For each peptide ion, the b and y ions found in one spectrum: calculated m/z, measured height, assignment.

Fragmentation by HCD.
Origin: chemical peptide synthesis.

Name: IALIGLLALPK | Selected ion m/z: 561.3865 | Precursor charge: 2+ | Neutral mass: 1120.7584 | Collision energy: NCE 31
m/z (Th)	rel_int	label
147.113	8	y1+
185.128	64	b2+
244.166	32	y2+
298.213	61	b3+
356.242	3	y7++
357.250	10	y3+
411.297	5	b4+
412.784	3	y8++
428.287	8	y4+
468.318	21	b5+
469.326	6	y9++
541.371	9	y5+
581.402	15	b6+
654.455	10	y6+
694.486	6	b7+
711.476	100	y7+
765.523	4	b8+
824.560	55	y8+
937.644	38	y9+
1008.682	18	y10+

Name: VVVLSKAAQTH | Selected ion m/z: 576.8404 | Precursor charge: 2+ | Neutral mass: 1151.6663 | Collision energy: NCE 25
m/z (Th)	rel_int	label
156.077	25	y1+
199.144	47	b2+
257.124	15	y2+
298.213	37	b3+
385.183	6	y3+
411.297	11	b4+
428.238	17	y8++
456.220	8	y4+
477.772	100	y9++
498.329	6	b5+
527.257	12	y5+
655.352	12	y6+
697.461	5	b7+
742.384	45	y7+
768.498	7	b8+
855.468	38	y8+
896.556	7	b9+
954.537	39	y9+
997.604	15	b10+

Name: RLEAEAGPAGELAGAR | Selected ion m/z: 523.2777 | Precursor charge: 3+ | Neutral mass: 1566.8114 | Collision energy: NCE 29
m/z (Th)	rel_int	label
175.119	5	y1+
244.153	2	y5++
300.161	4	b5++
303.178	17	y3+
335.680	8	b6++
364.190	7	b7++
374.215	33	y4+
399.235	4	b3+
412.717	14	b8++
421.230	42	y9++
448.235	5	b9++
449.741	7	y10++
470.272	7	b4+
476.746	3	b10++
487.299	31	y5+
541.267	4	b11++
599.315	32	b5+
616.341	15	y6+
670.352	18	b6+
673.363	74	y7+
727.373	100	b7+
744.400	32	y8+
841.453	15	y9+
895.463	10	b9+
898.474	5	y10+
952.485	7	b10+
1081.527	14	b11+

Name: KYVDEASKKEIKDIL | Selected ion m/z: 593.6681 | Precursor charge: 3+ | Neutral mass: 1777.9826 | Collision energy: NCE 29
m/z (Th)	rel_int	label
132.102	27	y1+
245.186	22	y2+
292.166	16	b2+
391.234	11	b3+
429.768	16	y7++
488.308	16	y4+
493.816	5	y8++
506.261	24	b4+
525.285	11	b9++
537.332	5	y9++
572.850	14	y10++
589.806	11	b10++
601.392	11	y5+
635.304	11	b5+
637.372	22	y11++
646.348	24	b11++
694.885	38	y12++
706.341	8	b6+
710.396	24	b12++
730.435	14	y6+
744.419	78	y13++
767.909	38	b13++
793.373	11	b7+
824.451	14	b14++
825.951	100	y14++
858.529	16	y7+
921.468	16	b8+
1073.656	5	y9+
1291.689	3	b11+
1388.763	3	y12+

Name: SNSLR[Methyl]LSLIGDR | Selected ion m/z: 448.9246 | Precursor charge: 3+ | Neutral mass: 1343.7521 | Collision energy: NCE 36
m/z (Th)	rel_int	label
174.087	8	y3++
175.119	77	y1+
202.082	27	b2+
230.629	2	y4++
289.114	2	b3+
290.146	8	y2+
343.203	1	b6++
347.167	83	y3+
460.251	71	y4+
472.288	18	y8++
528.830	22	y9++
572.346	100	y10++
573.336	33	y5+
629.367	22	y11++
660.367	27	y6+
685.399	5	b6+
772.431	7	b7+
773.452	29	y7+
885.515	6	b8+

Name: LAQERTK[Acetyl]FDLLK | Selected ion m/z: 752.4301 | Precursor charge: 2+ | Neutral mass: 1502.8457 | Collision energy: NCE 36
m/z (Th)	rel_int	label
147.113	24	y1+
185.128	6	b2+
260.197	15	y2+
313.187	1	b3+
373.281	7	y3+
435.246	2	b7++
488.308	3	y4+
566.293	10	b9++
598.331	4	b5+
635.376	1	y5+
699.378	1	b6+
869.484	7	b7+
1016.552	2	b8+
1131.579	100	b9+
1191.673	2	y9+
1244.663	22	b10+
1357.747	9	b11+